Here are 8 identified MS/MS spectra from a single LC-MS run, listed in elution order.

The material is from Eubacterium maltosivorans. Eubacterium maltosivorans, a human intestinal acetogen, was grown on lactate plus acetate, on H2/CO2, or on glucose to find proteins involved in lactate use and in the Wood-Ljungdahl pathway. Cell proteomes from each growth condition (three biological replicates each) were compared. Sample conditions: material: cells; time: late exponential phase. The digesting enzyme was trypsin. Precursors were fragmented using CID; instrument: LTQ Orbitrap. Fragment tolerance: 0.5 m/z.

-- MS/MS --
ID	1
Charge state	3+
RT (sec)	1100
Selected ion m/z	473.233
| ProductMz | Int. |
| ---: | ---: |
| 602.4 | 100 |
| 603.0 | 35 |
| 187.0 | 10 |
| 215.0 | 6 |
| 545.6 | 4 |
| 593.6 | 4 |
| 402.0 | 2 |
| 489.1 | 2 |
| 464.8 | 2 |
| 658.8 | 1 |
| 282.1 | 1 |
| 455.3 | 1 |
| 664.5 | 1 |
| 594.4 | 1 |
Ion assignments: 545.6: y9 2+ | 602.4: y10 2+ +N | 215.0: b2 +TI | 187.0: y2-H2O or a2
Candidate sequences:
1. TINLRDQEKDGE - high, 90%
Molecular formula: C57H96N18O24

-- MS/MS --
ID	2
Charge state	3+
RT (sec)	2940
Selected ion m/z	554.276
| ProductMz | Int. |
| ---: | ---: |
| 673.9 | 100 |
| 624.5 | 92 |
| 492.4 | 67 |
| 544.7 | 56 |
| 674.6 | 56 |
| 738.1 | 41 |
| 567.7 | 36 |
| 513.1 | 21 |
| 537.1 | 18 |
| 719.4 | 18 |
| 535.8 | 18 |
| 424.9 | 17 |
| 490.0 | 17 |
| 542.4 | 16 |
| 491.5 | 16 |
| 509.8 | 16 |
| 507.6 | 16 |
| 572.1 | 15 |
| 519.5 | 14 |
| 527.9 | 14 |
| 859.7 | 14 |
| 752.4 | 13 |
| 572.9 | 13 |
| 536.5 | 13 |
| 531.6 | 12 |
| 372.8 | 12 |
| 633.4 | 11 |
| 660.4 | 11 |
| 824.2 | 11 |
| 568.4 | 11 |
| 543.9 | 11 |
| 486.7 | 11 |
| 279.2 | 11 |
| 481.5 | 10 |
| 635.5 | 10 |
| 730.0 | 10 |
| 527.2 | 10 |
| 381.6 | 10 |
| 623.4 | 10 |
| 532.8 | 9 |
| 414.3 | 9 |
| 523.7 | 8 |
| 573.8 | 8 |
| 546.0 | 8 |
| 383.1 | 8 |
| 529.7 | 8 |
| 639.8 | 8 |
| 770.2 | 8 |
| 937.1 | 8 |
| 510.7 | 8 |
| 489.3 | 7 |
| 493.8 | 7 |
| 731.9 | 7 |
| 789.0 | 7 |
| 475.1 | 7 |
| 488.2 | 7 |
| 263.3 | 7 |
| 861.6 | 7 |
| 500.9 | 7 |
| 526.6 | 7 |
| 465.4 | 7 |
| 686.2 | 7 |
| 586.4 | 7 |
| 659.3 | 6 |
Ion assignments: 567.7: y10 2+ | 624.5: y11 2+ +L | 673.9: y12 2+ +V | 738.1: y13 2+ +Q | 492.4: y13 3+ | 527.2: b5 | 507.6: b10 2+ | 414.3: b4 or y3-H2O
Candidate sequences:
1. DAQVLDGLSNDTEKR - very high, 99%
Molecular formula: C67H113N21O28

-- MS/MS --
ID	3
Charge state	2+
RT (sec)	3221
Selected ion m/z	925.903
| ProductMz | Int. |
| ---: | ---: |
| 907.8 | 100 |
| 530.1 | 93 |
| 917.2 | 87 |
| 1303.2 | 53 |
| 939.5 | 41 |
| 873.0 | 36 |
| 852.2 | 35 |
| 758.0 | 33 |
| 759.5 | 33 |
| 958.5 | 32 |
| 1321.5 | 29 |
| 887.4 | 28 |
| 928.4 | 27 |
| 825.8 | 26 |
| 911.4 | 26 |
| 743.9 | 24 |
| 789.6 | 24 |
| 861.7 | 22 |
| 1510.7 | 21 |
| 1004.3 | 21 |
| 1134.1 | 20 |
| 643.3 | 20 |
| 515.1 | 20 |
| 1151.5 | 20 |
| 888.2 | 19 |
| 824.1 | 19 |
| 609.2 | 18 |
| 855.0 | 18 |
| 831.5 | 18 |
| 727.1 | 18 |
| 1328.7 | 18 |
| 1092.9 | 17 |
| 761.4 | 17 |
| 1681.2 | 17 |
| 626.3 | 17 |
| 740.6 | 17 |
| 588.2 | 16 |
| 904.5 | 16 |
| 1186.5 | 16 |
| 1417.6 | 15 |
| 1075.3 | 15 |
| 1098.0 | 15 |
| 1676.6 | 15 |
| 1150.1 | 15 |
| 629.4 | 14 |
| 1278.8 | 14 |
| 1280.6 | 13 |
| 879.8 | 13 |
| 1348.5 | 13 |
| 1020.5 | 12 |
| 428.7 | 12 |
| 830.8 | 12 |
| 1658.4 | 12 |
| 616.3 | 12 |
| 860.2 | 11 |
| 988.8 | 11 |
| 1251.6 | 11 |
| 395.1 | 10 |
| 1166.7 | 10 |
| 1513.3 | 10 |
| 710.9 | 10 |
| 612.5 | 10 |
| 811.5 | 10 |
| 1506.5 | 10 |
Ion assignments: 530.1: y4 | 643.3: y5 +L | 1004.3: y8 +MDD | 1348.5: y11 +QDT | 1506.5: y13 +AS | 1321.5: b13 | 1676.6: b16 +PEE | 1075.3: b11-H2O | 917.2: prec-H2O 2+
Candidate sequences:
1. SVSAASQDTMDDLPEER - very high, 99%
Molecular formula: C73H119N21O33S

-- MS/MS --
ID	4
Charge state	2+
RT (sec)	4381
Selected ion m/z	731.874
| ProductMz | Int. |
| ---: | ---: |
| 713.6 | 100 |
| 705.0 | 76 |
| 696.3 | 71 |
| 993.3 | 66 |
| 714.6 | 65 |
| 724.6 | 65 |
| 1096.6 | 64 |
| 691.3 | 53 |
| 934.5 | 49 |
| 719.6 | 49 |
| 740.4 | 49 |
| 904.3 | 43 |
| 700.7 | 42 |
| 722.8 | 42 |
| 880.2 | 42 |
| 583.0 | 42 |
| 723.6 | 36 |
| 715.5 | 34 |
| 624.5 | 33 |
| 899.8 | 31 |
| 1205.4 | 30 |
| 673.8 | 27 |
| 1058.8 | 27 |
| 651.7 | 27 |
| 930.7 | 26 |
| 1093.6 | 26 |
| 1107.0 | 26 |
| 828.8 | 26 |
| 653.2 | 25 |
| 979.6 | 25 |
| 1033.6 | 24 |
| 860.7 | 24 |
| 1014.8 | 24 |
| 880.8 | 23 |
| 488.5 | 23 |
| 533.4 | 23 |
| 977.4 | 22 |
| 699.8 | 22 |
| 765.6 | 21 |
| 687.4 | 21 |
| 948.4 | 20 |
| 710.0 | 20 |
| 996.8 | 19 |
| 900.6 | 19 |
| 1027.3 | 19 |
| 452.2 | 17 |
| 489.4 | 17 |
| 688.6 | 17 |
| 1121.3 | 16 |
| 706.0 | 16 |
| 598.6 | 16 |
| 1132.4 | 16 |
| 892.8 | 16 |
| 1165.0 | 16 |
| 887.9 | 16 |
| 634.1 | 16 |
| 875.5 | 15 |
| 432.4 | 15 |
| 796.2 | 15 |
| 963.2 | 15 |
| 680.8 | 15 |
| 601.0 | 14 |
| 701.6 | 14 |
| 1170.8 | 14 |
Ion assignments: 634.1: y6 | 880.2: y8 +DM | 993.3: y9 +I | 1205.4: y11 +VL | 583.0: b6 | 1132.4: b11 | 452.2: b5-H2O | 722.8: prec-H2O 2+
Candidate sequences:
1. EGAVLIDMTTTSPK - very high, 99%
Molecular formula: C62H107N15O23S

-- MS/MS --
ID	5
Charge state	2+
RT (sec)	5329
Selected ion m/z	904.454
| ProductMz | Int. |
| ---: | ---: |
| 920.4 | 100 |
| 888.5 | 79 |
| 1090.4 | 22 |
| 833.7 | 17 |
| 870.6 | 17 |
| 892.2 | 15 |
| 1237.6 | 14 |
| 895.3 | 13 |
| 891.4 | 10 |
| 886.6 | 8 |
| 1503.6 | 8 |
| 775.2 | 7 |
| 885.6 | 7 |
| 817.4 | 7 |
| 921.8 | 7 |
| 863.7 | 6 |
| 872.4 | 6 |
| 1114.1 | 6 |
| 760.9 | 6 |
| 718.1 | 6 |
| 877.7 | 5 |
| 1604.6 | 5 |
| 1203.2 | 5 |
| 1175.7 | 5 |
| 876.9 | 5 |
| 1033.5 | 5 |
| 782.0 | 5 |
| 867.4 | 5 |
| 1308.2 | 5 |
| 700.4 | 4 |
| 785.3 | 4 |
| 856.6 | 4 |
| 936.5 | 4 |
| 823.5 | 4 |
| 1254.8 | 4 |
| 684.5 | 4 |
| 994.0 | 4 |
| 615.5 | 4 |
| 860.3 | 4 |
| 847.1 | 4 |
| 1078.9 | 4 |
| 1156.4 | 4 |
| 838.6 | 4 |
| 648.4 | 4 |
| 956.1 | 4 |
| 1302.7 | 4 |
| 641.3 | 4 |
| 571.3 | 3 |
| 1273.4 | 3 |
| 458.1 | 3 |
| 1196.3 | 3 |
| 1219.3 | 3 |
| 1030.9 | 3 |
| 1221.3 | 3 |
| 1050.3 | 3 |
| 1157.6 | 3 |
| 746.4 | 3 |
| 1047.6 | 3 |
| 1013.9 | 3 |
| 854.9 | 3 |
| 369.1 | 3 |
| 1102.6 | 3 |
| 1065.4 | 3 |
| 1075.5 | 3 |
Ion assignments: 920.4: y9 | 1033.5: y10 +L | 1090.4: y11 +G | 1237.6: y12 +F | 833.7: y16 2+ | 571.3: b6 | 718.1: b7 +F | 775.2: b8 +G | 888.5: b9 +L | 1503.6: b15 | 1604.6: b16 +T | 700.4: b7-H2O | 870.6: b9-H2O | 895.3: prec-H2O 2+
Candidate sequences:
1. AALGEEFGLPM[Oxidation]GTNVTGK - high, 90%
Molecular formula: C78H126N20O27S

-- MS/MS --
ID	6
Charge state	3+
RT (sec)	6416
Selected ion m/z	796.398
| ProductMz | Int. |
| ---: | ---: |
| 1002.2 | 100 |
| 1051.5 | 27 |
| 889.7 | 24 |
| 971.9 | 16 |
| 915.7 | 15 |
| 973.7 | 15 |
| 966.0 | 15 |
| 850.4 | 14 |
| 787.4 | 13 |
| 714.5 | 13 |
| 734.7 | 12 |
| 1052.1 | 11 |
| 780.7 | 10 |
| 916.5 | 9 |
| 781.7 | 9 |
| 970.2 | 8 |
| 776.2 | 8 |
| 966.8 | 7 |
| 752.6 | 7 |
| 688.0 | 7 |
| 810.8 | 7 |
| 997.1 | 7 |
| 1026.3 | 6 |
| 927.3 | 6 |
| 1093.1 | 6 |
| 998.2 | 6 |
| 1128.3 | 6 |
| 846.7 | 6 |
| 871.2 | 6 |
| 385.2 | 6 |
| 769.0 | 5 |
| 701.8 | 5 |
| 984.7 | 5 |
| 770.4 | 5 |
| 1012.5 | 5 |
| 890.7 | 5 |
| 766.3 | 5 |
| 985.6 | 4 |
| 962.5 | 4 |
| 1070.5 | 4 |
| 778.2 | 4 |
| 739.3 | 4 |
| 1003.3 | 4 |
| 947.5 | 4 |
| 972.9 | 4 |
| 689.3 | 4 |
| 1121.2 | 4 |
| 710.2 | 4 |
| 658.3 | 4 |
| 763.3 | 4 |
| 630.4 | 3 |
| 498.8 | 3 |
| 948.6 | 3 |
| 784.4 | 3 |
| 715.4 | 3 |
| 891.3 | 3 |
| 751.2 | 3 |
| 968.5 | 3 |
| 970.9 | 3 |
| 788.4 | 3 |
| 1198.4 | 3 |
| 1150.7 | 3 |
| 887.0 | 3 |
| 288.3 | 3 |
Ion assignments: 630.4: y12 2+ | 850.4: y16 2+ | 915.7: y17 2+ +M | 973.7: y18 2+ +D | 1002.2: y19 2+ +G | 1051.5: y20 2+ +V | 385.2: b4 | 787.4: b8 | 1121.2: b22 2+ | 788.4: b8 isotope
Candidate sequences:
1. ADVVGDMVNVQGLADAEDEAKLK - high, 90%
Molecular formula: C100H167N27O38S

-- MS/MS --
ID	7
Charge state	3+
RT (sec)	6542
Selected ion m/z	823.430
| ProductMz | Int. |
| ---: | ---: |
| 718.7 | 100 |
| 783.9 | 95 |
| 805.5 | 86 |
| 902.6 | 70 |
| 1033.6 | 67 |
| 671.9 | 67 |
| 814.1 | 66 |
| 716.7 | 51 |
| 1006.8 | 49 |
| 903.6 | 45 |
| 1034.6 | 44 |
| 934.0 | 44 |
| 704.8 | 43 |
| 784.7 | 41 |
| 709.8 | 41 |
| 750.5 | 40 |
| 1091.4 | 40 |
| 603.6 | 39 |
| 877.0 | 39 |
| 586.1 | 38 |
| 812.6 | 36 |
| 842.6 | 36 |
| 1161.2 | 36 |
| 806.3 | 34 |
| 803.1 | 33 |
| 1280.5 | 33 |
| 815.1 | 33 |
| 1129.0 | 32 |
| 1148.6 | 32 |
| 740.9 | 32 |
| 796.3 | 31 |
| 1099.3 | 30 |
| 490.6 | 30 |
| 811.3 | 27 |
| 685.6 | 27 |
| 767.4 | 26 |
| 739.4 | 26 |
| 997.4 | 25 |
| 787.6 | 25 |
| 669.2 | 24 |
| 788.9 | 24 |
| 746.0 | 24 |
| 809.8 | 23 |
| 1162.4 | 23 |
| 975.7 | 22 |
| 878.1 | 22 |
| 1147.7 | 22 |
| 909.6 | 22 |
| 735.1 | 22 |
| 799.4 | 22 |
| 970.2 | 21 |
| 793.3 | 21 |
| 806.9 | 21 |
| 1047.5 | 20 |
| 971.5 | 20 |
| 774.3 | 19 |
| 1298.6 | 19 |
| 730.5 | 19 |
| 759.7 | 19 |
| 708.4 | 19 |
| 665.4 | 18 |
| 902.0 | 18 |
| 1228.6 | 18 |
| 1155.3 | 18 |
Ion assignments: 603.6: y5 | 716.7: y6 +L | 902.6: y8 +GE | 1033.6: y9 +M | 586.1: y10 2+ +H | 685.6: y12 2+ +KA | 1006.8: y17 2+ | 1129.0: y19 2+ +ED | 1298.6: b11 | 718.7: b12 2+ +H | 783.9: b13 2+ +M | 812.6: b14 2+ +G | 877.0: b15 2+ +E | 1091.4: b19 2+ | 1147.7: b20 2+ +L | 708.4: b6-H2O | 903.6: y8 isotope
Candidate sequences:
1. VLEDIRDEEKAHMGELTTLLR - very high, 99%
Molecular formula: C105H178N30O36S

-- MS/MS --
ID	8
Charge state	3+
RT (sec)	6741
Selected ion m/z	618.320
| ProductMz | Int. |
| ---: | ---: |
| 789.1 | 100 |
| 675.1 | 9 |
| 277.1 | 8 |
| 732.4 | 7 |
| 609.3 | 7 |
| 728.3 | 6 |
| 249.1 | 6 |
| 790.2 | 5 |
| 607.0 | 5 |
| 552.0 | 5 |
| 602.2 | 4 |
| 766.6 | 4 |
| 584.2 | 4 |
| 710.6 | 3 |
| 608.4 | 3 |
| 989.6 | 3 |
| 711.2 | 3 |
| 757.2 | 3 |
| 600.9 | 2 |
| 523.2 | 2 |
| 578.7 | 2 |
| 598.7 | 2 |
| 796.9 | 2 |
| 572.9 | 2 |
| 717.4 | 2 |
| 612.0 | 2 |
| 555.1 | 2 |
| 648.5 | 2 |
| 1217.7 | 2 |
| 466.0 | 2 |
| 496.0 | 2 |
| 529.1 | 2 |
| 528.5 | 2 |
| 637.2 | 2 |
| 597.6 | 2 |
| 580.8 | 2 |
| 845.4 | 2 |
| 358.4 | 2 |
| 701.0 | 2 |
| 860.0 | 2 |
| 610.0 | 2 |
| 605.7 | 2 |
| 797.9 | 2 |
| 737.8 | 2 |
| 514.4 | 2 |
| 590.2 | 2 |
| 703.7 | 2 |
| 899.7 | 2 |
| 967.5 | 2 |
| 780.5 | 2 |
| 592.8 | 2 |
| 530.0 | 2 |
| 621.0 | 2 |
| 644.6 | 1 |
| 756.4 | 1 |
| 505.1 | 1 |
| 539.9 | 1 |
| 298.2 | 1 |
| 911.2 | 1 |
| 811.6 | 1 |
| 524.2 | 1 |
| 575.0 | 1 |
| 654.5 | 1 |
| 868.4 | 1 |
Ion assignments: 989.6: y9 | 552.0: y10 2+ +L | 1217.7: y11 +D | 609.3: y11 2+ | 675.1: y12 2+ +M | 732.4: y13 2+ +D | 789.1: y14 2+ +L | 277.1: b2 +YI | 612.0: b11 2+ | 249.1: a2
Candidate sequences:
1. YILDMDLPGFGKENIK - high, 90%
Molecular formula: C85H133N19O25S